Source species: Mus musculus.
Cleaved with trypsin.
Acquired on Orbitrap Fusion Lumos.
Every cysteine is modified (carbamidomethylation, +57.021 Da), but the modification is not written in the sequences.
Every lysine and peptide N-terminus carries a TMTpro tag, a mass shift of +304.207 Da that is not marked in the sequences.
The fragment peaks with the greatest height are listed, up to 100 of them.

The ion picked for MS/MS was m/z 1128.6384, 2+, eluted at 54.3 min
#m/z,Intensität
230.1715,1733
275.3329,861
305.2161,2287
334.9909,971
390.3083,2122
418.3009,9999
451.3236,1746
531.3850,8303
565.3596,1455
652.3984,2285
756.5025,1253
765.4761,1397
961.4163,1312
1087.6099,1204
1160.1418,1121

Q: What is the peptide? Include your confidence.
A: {"LLPQAEMFEQLSNK": "firm"}

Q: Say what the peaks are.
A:
305.2161	tag ion
390.3083	a1
418.3009	b1
451.3236	y1
531.3850	b2
565.3596	y2
652.3984	y3
756.5025	b4
765.4761	y4
1087.6099	b7

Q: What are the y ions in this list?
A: y1, y2, y3 and y4.